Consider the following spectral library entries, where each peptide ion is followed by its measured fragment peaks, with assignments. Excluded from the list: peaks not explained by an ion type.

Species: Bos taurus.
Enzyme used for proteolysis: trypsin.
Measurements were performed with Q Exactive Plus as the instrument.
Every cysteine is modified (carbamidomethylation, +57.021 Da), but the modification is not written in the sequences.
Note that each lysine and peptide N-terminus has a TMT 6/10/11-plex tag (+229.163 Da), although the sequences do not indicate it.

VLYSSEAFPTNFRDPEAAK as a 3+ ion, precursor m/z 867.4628
    120.081 (1274) [imm F]
    136.075 (2515) [imm Y]
    230.170 (10000) [whole tag]
    301.243 (2297) [a1]
    329.237 (3404) [b1]
    376.275 (3299) [y1]
    442.323 (1703) [b2]
    518.347 (941) [y3]
    605.390 (934) [b3]
    744.446 (3434) [y5]
    846.951 (722) [y13²⁺]
    859.467 (644) [y6]
    861.468 (538) [p-H2O³⁺]
    908.490 (1137) [b6]
    928.971 (1582) [b14²⁺]
    979.526 (1362) [b7]
    998.516 (771) [y16²⁺]
    1080.031 (1101) [y17²⁺]
    1126.592 (807) [b8]
    1136.582 (1372) [y18²⁺]
    1474.763 (581) [y11]
Certainty: confident

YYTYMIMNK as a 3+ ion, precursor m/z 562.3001
    104.053 (2045) [imm M]
    136.075 (2542) [imm Y]
    230.170 (10000) [whole tag]
    365.238 (381) [a1]
    376.275 (5686) [y1]
    393.233 (1114) [b1]
    473.295 (521) [y2-NH3]
    490.318 (3293) [y2]
    528.300 (275) [a2]
    556.295 (853) [b2]
    604.332 (194) [y3-NH3]
    621.357 (1975) [y3]
    629.349 (332) [a3]
    639.329 (800) [b3-H2O]
    657.343 (1768) [b3]
    734.436 (441) [y4]
    792.410 (850) [a4]
    802.394 (417) [b4-H2O]
    820.405 (2072) [b4]
    923.453 (190) [a5]
    951.446 (1111) [b5]
Certainty: confident